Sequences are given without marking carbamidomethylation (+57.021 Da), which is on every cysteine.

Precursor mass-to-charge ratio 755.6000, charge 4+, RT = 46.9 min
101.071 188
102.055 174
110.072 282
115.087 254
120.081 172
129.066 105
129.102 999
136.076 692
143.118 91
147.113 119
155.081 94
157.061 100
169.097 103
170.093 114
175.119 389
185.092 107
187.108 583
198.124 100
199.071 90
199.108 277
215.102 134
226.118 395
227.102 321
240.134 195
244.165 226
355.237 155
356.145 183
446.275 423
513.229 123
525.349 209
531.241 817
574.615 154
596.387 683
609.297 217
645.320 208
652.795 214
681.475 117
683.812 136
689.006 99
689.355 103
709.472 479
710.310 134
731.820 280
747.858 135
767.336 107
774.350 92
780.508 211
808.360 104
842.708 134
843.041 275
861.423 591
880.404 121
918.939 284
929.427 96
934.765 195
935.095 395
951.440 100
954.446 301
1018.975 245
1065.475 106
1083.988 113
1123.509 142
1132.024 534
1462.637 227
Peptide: KEASDPQPEEADGGLKSWRESCDSALR via the M+1 peak (favoured, 65%); alternatively KEASDPQ[Deamidated]PEEADGGLKSWRESCDSALR (outside chance, 20%)
Protein match: F-actin-capping protein subunit alpha-1 (CAPZA1, P52907); Measured neutral mass: 3018.371 Da (M+1 peak)
Peak identities, taking the likeliest candidate: y1+ at 175.12 | y4+ at 446.28 | y7+ at 808.36 | y11++ at 683.81 | y12++ at 747.86 | y15++ at 861.42 | y15+++ at 574.62 | y16++ at 918.94 | y17++ at 954.45 | y18++ at 1018.98 | y20++ at 1132.02 | b5+ at 531.24 | y20-NH3++ at 1123.51 | b2-H2O+ at 240.13 | b5-H2O+ at 513.23 | internal PEE at 356.15 | imm Q at 101.07 | imm E at 102.06

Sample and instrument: Source organism: Homo sapiens. Proteolytic enzyme: trypsin. Note that fragmentation was by HCD.